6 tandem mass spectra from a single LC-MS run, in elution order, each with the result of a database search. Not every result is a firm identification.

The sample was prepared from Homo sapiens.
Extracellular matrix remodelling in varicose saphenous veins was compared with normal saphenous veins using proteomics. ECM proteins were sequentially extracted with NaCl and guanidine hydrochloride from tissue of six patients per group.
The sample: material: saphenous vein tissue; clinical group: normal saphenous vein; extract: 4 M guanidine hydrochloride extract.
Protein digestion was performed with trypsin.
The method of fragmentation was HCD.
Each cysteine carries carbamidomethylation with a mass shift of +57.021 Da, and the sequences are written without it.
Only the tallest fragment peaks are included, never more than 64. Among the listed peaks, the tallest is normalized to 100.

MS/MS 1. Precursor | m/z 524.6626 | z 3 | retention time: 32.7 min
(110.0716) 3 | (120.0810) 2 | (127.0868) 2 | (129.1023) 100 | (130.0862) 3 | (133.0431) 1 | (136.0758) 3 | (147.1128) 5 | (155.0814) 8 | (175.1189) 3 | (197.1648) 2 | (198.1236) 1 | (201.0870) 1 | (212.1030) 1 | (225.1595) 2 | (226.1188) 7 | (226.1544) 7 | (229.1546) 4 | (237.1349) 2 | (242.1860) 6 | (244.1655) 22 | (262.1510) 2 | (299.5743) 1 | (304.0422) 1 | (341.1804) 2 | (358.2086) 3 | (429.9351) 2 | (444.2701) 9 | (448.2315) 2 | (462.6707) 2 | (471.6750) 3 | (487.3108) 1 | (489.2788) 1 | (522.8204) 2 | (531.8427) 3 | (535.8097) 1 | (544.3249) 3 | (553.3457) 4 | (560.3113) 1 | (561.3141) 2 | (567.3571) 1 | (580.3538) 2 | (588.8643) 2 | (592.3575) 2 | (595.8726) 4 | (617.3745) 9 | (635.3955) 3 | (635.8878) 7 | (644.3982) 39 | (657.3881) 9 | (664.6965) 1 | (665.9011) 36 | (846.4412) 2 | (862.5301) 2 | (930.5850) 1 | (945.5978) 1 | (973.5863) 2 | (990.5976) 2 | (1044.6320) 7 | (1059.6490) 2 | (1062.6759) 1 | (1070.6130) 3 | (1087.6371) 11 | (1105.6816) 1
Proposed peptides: {"(+43.01)-LKPGAPLRPKLNPK": "90%", "LKPGAPLRPK(+43.01)LNPK": "10%"}
The site of the modification is ambiguous.
Peak labels for the first candidate:
(110.0716) 3 unassigned | (120.0810) 2 unassigned | (127.0868) 2 PG-28 internal | (129.1023) 100 a1 | (130.0862) 3 y1-17 | (133.0431) 1 unassigned | (136.0758) 3 unassigned | (147.1128) 5 y1 | (155.0814) 8 PG internal | (175.1189) 3 unassigned | (197.1648) 2 unassigned | (198.1236) 1 unassigned | (201.0870) 1 unassigned | (212.1030) 1 NP internal | (225.1595) 2 unassigned | (226.1188) 7 PGA internal | (226.1544) 7 y2-18 | (229.1546) 4 unassigned | (237.1349) 2 unassigned | (242.1860) 6 KL internal | (244.1655) 22 y2 | (262.1510) 2 unassigned | (299.5743) 1 unassigned | (304.0422) 1 unassigned | (341.1804) 2 y3-17 | (358.2086) 3 y3 | (429.9351) 2 y12(3+) | (444.2701) 9 unassigned | (448.2315) 2 unassigned | (462.6707) 2 unassigned | (471.6750) 3 unassigned | (487.3108) 1 unassigned | (489.2788) 1 unassigned | (522.8204) 2 unassigned | (531.8427) 3 y9(2+) | (535.8097) 1 unassigned | (544.3249) 3 unassigned | (553.3457) 4 unassigned | (560.3113) 1 unassigned | (561.3141) 2 unassigned | (567.3571) 1 y10(2+) | (580.3538) 2 unassigned | (588.8643) 2 unassigned | (592.3575) 2 PGAPLR internal | (595.8726) 4 y11(2+) | (617.3745) 9 unassigned | (635.3955) 3 unassigned | (635.8878) 7 y12-17(2+) | (644.3982) 39 y12(2+) | (657.3881) 9 unassigned | (664.6965) 1 unassigned | (665.9011) 36 unassigned | (846.4412) 2 unassigned | (862.5301) 2 unassigned | (930.5850) 1 unassigned | (945.5978) 1 a9 | (973.5863) 2 b9 | (990.5976) 2 unassigned | (1044.6320) 7 unassigned | (1059.6490) 2 unassigned | (1062.6759) 1 y9 | (1070.6130) 3 unassigned | (1087.6371) 11 unassigned | (1105.6816) 1 unassigned

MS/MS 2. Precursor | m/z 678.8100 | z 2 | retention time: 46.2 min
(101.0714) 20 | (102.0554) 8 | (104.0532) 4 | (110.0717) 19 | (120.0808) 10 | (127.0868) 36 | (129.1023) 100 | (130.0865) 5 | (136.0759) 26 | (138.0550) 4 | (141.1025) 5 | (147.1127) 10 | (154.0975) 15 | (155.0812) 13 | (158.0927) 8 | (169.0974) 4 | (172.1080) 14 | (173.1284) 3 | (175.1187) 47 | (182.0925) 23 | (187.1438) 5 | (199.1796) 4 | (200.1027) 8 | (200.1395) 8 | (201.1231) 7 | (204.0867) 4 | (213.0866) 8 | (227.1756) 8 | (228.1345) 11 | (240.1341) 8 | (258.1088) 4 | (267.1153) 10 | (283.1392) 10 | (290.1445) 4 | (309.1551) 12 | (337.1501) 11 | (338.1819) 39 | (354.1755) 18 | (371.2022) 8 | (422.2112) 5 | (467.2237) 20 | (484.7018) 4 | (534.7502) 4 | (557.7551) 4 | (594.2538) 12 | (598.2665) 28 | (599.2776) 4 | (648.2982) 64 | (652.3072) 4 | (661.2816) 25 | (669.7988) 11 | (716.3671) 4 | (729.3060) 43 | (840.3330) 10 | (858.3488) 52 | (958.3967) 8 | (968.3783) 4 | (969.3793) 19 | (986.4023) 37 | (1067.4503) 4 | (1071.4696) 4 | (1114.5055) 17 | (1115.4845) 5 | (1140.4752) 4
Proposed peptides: {"(+43.01)-QAKQEMMEYR": "90%"}
Peak labels:
(101.0714) 20 Imm-Q | (102.0554) 8 Imm-E | (104.0532) 4 Imm-M | (110.0717) 19 unassigned | (120.0808) 10 unassigned | (127.0868) 36 unassigned | (129.1023) 100 unassigned | (130.0865) 5 unassigned | (136.0759) 26 Imm-Y | (138.0550) 4 unassigned | (141.1025) 5 unassigned | (147.1127) 10 unassigned | (154.0975) 15 unassigned | (155.0812) 13 unassigned | (158.0927) 8 y1-17 | (169.0974) 4 unassigned | (172.1080) 14 unassigned | (173.1284) 3 unassigned | (175.1187) 47 y1 | (182.0925) 23 unassigned | (187.1438) 5 unassigned | (199.1796) 4 unassigned | (200.1027) 8 unassigned | (200.1395) 8 AK internal | (201.1231) 7 unassigned | (204.0867) 4 unassigned | (213.0866) 8 unassigned | (227.1756) 8 unassigned | (228.1345) 11 unassigned | (240.1341) 8 unassigned | (258.1088) 4 QE internal | (267.1153) 10 unassigned | (283.1392) 10 unassigned | (290.1445) 4 unassigned | (309.1551) 12 unassigned | (337.1501) 11 unassigned | (338.1819) 39 y2 | (354.1755) 18 b3-17 | (371.2022) 8 b3 | (422.2112) 5 unassigned | (467.2237) 20 y3 | (484.7018) 4 y7-18(2+) | (534.7502) 4 unassigned | (557.7551) 4 y8(2+) | (594.2538) 12 unassigned | (598.2665) 28 y4 | (599.2776) 4 unassigned | (648.2982) 64 unassigned | (652.3072) 4 unassigned | (661.2816) 25 unassigned | (669.7988) 11 prec-18(2+) | (716.3671) 4 unassigned | (729.3060) 43 y5 | (840.3330) 10 y6-18 | (858.3488) 52 y6 | (958.3967) 8 unassigned | (968.3783) 4 unassigned | (969.3793) 19 y7-17 | (986.4023) 37 y7 | (1067.4503) 4 unassigned | (1071.4696) 4 unassigned | (1114.5055) 17 y8 | (1115.4845) 5 unassigned | (1140.4752) 4 unassigned

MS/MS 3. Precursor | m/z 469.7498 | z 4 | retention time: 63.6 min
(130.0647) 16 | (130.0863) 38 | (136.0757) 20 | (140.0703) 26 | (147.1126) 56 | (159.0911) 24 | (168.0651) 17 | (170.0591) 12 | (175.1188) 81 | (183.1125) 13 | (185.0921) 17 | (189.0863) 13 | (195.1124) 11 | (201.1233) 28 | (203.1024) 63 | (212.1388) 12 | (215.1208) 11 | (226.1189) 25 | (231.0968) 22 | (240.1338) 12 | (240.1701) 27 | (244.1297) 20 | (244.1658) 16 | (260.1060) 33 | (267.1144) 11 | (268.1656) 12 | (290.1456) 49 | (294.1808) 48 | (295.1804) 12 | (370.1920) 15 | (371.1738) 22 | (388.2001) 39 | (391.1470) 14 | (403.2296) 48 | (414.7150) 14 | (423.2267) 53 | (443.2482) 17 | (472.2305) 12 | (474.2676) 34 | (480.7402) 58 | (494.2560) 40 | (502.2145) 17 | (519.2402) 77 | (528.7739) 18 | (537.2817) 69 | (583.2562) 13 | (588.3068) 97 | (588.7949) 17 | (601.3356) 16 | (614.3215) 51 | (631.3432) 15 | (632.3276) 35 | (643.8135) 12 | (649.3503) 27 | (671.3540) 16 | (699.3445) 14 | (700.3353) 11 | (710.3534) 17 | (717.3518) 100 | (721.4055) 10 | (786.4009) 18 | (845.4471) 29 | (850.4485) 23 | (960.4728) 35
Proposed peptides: {"KMQMLK(+43.01)LDKENALDR": "90%", "(+43.01)-KMQMLKLDKENALDR": "5%", "(+43.01)-KMQMLKLDKENAIDR": "5%"}
Peak labels for the first candidate:
(130.0647) 16 unassigned | (130.0863) 38 unassigned | (136.0757) 20 unassigned | (140.0703) 26 unassigned | (147.1126) 56 unassigned | (159.0911) 24 unassigned | (168.0651) 17 unassigned | (170.0591) 12 unassigned | (175.1188) 81 y1 | (183.1125) 13 unassigned | (185.0921) 17 unassigned | (189.0863) 13 unassigned | (195.1124) 11 unassigned | (201.1233) 28 unassigned | (203.1024) 63 unassigned | (212.1388) 12 unassigned | (215.1208) 11 unassigned | (226.1189) 25 unassigned | (231.0968) 22 unassigned | (240.1338) 12 unassigned | (240.1701) 27 unassigned | (244.1297) 20 DK internal | (244.1658) 16 unassigned | (260.1060) 33 MQ internal | (267.1144) 11 unassigned | (268.1656) 12 unassigned | (290.1456) 49 y2 | (294.1808) 48 unassigned | (295.1804) 12 unassigned | (370.1920) 15 b3-18 | (371.1738) 22 b3-17 | (388.2001) 39 b3 | (391.1470) 14 MQM internal | (403.2296) 48 y3 | (414.7150) 14 y7-17(2+) | (423.2267) 53 y7(2+) | (443.2482) 17 unassigned | (472.2305) 12 y8-17(2+) | (474.2676) 34 y4 | (480.7402) 58 y8(2+) | (494.2560) 40 unassigned | (502.2145) 17 b4-17 | (519.2402) 77 b4 | (528.7739) 18 y9-17(2+) | (537.2817) 69 y9(2+) | (583.2562) 13 unassigned | (588.3068) 97 y5 | (588.7949) 17 unassigned | (601.3356) 16 unassigned | (614.3215) 51 unassigned | (631.3432) 15 unassigned | (632.3276) 35 b5 | (643.8135) 12 unassigned | (649.3503) 27 unassigned | (671.3540) 16 unassigned | (699.3445) 14 y6-18 | (700.3353) 11 unassigned | (710.3534) 17 unassigned | (717.3518) 100 y6 | (721.4055) 10 unassigned | (786.4009) 18 b6-17 | (845.4471) 29 y7 | (850.4485) 23 unassigned | (960.4728) 35 y8

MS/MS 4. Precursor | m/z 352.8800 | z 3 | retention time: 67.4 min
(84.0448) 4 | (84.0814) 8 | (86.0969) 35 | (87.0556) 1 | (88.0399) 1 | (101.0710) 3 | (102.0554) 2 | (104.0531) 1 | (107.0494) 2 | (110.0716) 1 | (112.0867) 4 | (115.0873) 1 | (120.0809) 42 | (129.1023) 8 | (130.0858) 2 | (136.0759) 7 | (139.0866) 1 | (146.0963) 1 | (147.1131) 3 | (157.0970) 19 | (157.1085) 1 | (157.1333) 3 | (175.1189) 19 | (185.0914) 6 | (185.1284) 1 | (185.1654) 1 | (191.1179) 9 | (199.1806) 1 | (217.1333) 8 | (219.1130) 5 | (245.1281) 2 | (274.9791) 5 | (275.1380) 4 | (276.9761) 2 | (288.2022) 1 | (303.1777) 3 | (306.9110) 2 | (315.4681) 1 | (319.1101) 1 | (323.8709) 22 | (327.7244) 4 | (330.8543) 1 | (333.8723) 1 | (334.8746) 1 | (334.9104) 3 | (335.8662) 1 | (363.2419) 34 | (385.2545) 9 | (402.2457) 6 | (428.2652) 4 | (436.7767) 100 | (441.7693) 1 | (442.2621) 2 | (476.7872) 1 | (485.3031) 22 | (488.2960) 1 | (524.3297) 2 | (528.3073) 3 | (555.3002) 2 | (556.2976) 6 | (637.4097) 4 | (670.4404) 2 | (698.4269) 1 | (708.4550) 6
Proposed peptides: {"SPFALRPLR": "90%"}
Peak labels:
(84.0448) 4 unassigned | (84.0814) 8 unassigned | (86.0969) 35 Imm-L/I | (87.0556) 1 unassigned | (88.0399) 1 unassigned | (101.0710) 3 unassigned | (102.0554) 2 unassigned | (104.0531) 1 unassigned | (107.0494) 2 unassigned | (110.0716) 1 unassigned | (112.0867) 4 Imm-R-17 | (115.0873) 1 unassigned | (120.0809) 42 Imm-F | (129.1023) 8 unassigned | (130.0858) 2 unassigned | (136.0759) 7 unassigned | (139.0866) 1 unassigned | (146.0963) 1 unassigned | (147.1131) 3 unassigned | (157.0970) 19 a2 | (157.1085) 1 y1-18 | (157.1333) 3 AL-28 internal | (175.1189) 19 y1 | (185.0914) 6 b2 | (185.1284) 1 AL internal | (185.1654) 1 unassigned | (191.1179) 9 FA-28 internal | (199.1806) 1 unassigned | (217.1333) 8 PF-28 internal | (219.1130) 5 FA internal | (245.1281) 2 PF internal | (274.9791) 5 unassigned | (275.1380) 4 unassigned | (276.9761) 2 unassigned | (288.2022) 1 y2 | (303.1777) 3 unassigned | (306.9110) 2 unassigned | (315.4681) 1 unassigned | (319.1101) 1 unassigned | (323.8709) 22 y8(3+) | (327.7244) 4 y5(2+) | (330.8543) 1 unassigned | (333.8723) 1 unassigned | (334.8746) 1 unassigned | (334.9104) 3 unassigned | (335.8662) 1 unassigned | (363.2419) 34 y6(2+) | (385.2545) 9 y3 | (402.2457) 6 unassigned | (428.2652) 4 y7-17(2+) | (436.7767) 100 y7(2+) | (441.7693) 1 unassigned | (442.2621) 2 unassigned | (476.7872) 1 y8-17(2+) | (485.3031) 22 y8(2+) | (488.2960) 1 FALR internal | (524.3297) 2 y4-17 | (528.3073) 3 unassigned | (555.3002) 2 unassigned | (556.2976) 6 unassigned | (637.4097) 4 y5-17 | (670.4404) 2 unassigned | (698.4269) 1 unassigned | (708.4550) 6 y6-17

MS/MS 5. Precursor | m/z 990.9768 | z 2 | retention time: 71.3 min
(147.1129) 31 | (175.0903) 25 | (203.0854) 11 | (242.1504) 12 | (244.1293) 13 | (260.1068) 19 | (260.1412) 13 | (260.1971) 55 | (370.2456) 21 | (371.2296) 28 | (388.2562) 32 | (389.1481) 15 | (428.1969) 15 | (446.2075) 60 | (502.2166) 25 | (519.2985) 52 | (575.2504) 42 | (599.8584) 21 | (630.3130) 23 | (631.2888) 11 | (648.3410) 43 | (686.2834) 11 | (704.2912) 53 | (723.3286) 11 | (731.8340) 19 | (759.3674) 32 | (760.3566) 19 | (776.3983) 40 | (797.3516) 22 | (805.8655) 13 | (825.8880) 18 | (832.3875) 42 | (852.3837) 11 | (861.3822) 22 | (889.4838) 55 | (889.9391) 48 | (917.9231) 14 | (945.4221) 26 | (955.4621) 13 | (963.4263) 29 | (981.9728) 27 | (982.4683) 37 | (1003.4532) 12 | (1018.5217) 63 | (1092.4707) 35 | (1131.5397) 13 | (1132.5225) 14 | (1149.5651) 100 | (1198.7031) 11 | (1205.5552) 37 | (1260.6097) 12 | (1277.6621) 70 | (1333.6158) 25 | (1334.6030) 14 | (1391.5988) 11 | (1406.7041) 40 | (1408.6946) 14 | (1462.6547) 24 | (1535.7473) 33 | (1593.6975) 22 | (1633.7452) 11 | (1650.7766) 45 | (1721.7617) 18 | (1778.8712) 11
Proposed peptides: {"AMKDEEKMEIQEMQLK": "50%", "AMKDEEKMELQEMQLK": "50%"}
These differ only by I and L, which have the same mass.
Peak labels for the first candidate:
(147.1129) 31 y1 | (175.0903) 25 a2 | (203.0854) 11 b2 | (242.1504) 12 IQ internal | (244.1293) 13 KD internal | (260.1068) 19 MQ internal | (260.1412) 13 MK internal | (260.1971) 55 y2 | (370.2456) 21 y3-18 | (371.2296) 28 y3-17 | (388.2562) 32 y3 | (389.1481) 15 QEM internal | (428.1969) 15 b4-18 | (446.2075) 60 b4 | (502.2166) 25 KDEE internal | (519.2985) 52 y4 | (575.2504) 42 b5 | (599.8584) 21 unassigned | (630.3130) 23 unassigned | (631.2888) 11 unassigned | (648.3410) 43 y5 | (686.2834) 11 b6-18 | (704.2912) 53 b6 | (723.3286) 11 unassigned | (731.8340) 19 b12(2+) | (759.3674) 32 y6-17 | (760.3566) 19 unassigned | (776.3983) 40 y6 | (797.3516) 22 b13(2+) | (805.8655) 13 unassigned | (825.8880) 18 y13(2+) | (832.3875) 42 b7 | (852.3837) 11 b14-18(2+) | (861.3822) 22 b14(2+) | (889.4838) 55 y7 | (889.9391) 48 y14(2+) | (917.9231) 14 b15(2+) | (945.4221) 26 b8-18 | (955.4621) 13 y15(2+) | (963.4263) 29 b8 | (981.9728) 27 prec-18(2+) | (982.4683) 37 prec-17(2+) | (1003.4532) 12 unassigned | (1018.5217) 63 y8 | (1092.4707) 35 b9 | (1131.5397) 13 unassigned | (1132.5225) 14 unassigned | (1149.5651) 100 y9 | (1198.7031) 11 unassigned | (1205.5552) 37 b10 | (1260.6097) 12 unassigned | (1277.6621) 70 y10 | (1333.6158) 25 b11 | (1334.6030) 14 unassigned | (1391.5988) 11 unassigned | (1406.7041) 40 y11 | (1408.6946) 14 unassigned | (1462.6547) 24 b12 | (1535.7473) 33 y12 | (1593.6975) 22 b13 | (1633.7452) 11 y13-17 | (1650.7766) 45 y13 | (1721.7617) 18 b14 | (1778.8712) 11 y14

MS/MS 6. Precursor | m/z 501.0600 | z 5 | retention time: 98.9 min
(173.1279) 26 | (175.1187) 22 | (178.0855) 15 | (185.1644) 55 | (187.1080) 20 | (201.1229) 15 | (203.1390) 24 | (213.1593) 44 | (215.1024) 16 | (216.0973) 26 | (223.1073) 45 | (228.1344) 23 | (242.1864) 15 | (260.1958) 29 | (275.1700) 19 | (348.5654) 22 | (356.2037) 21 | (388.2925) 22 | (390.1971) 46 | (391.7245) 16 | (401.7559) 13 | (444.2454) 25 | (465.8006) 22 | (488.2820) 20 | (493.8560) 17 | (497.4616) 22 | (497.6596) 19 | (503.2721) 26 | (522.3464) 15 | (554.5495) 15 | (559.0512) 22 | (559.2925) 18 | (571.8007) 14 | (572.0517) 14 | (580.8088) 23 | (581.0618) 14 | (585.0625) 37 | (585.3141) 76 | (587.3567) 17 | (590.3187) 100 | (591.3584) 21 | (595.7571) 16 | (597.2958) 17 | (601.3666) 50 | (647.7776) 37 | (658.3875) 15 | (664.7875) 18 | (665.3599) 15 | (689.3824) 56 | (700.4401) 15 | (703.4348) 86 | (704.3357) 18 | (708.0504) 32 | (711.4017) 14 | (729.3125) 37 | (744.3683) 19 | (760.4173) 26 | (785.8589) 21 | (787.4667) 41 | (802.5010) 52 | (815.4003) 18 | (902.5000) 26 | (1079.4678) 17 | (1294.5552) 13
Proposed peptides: {"YSQKEDRYEEEIKVLSDKLK selected as M+1": "90%"}
Peak labels:
(173.1279) 26 unassigned | (175.1187) 22 unassigned | (178.0855) 15 unassigned | (185.1644) 55 unassigned | (187.1080) 20 unassigned | (201.1229) 15 unassigned | (203.1390) 24 unassigned | (213.1593) 44 unassigned | (215.1024) 16 unassigned | (216.0973) 26 unassigned | (223.1073) 45 a2 | (228.1344) 23 unassigned | (242.1864) 15 y2-18 | (260.1958) 29 y2 | (275.1700) 19 unassigned | (348.5654) 22 y9(3+) | (356.2037) 21 unassigned | (388.2925) 22 y3 | (390.1971) 46 unassigned | (391.7245) 16 unassigned | (401.7559) 13 y7(2+) | (444.2454) 25 LSDK internal | (465.8006) 22 y8(2+) | (488.2820) 20 unassigned | (493.8560) 17 unassigned | (497.4616) 22 prec-17(5+) | (497.6596) 19 prec-17(5+) 13C | (503.2721) 26 unassigned | (522.3464) 15 y9(2+) | (554.5495) 15 unassigned | (559.0512) 22 unassigned | (559.2925) 18 unassigned | (571.8007) 14 unassigned | (572.0517) 14 unassigned | (580.8088) 23 unassigned | (581.0618) 14 unassigned | (585.0625) 37 unassigned | (585.3141) 76 unassigned | (587.3567) 17 unassigned | (590.3187) 100 unassigned | (591.3584) 21 unassigned | (595.7571) 16 unassigned | (597.2958) 17 unassigned | (601.3666) 50 unassigned | (647.7776) 37 unassigned | (658.3875) 15 unassigned | (664.7875) 18 b10(2+) | (665.3599) 15 y16(3+) | (689.3824) 56 unassigned | (700.4401) 15 unassigned | (703.4348) 86 y6 | (704.3357) 18 unassigned | (708.0504) 32 y17(3+) | (711.4017) 14 unassigned | (729.3125) 37 b11(2+) | (744.3683) 19 unassigned | (760.4173) 26 unassigned | (785.8589) 21 b12(2+) | (787.4667) 41 unassigned | (802.5010) 52 y7 | (815.4003) 18 unassigned | (902.5000) 26 unassigned | (1079.4678) 17 unassigned | (1294.5552) 13 unassigned